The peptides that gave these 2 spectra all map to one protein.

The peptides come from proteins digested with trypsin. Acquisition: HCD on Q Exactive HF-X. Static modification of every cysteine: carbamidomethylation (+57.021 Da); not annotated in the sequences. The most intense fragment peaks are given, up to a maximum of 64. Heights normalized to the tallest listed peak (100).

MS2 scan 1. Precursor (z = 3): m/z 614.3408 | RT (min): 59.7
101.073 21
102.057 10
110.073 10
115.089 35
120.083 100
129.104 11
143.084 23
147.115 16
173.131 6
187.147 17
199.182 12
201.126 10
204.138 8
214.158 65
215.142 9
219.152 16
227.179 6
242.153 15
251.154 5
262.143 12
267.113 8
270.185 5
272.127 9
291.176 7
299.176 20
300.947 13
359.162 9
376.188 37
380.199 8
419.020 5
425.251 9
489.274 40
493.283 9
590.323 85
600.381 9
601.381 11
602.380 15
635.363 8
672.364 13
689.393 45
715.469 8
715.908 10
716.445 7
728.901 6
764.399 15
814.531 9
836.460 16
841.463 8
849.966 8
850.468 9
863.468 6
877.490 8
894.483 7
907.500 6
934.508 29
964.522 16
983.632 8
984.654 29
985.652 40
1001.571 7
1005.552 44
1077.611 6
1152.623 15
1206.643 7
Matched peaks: 102.057 immonium E; 110.073 immonium H; 115.089 a2; 120.083 immonium F; 129.104 y1-H2O; 143.084 b2; 147.115 y1; 173.131 internal-VT-CO; 187.147 internal-TI-CO; 199.182 internal-LL-CO; 201.126 internal-VT; 215.142 internal-TI; 227.179 internal-LL; 242.153 internal-LGA; 251.154 internal-LH; 262.143 y2; 267.113 internal-HE; 272.127 b3; 359.162 y3-NH3; 376.188 y3; 380.199 internal-LHE; 489.274 y4; 493.283 internal-ELLH; 590.323 y5; 635.363 b6; 672.364 y12++; 689.393 y6; 728.901 y13++; 764.399 b7; 836.460 y7; 841.463 y15-NH3++; 849.966 y15++; 850.468 y15++ isotope; 877.490 b8; 907.500 y8; 934.508 b9; 964.522 y9; 1005.552 b10; 1077.611 y10; 1152.623 b11; 1206.643 y11
Likeliest peptide: AAELLHELGAFVTINDK [99%]

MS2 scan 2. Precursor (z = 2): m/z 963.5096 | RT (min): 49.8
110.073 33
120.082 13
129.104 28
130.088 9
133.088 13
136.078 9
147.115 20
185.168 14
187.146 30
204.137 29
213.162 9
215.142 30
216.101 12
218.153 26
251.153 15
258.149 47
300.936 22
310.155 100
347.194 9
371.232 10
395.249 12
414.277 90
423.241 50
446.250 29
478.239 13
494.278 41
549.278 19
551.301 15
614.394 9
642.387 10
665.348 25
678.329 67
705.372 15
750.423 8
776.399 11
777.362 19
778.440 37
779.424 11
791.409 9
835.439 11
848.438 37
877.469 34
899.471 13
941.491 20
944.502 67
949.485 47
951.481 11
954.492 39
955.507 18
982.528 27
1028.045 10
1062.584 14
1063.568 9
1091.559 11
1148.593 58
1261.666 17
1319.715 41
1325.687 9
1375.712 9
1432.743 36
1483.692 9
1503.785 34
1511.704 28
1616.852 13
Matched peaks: 110.073 immonium H; 120.082 immonium F; 129.104 y1-H2O; 130.088 y1-NH3; 147.115 y1; 218.153 y2; 251.153 internal-HL; 310.155 b3; 347.194 y3; 423.241 b4; 478.239 y4; 494.278 b5; 549.278 y5; 551.301 b6; 665.348 b7; 705.372 y7; 776.399 y8; 778.440 b8; 877.469 y18++; 944.502 y10; 982.528 b10; 1091.559 y11; 1148.593 y12; 1261.666 y13; 1375.712 y14; 1432.743 y15; 1503.785 y16; 1616.852 y17
Likeliest peptide: TAHLAGNIGFPAAGVAMEAK [99%]

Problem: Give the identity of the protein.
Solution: UDP-N-acetylmuramoylalanine--D-glutamate ligase (murD, A0A1D2LHU6, Brochothrix thermosphacta).

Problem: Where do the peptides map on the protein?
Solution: AAELLHELGAFVTINDK (24-40), TAHLAGNIGFPAAGVAMEAK (140-159).

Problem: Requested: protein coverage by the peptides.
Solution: 37 out of 450 residues (8%).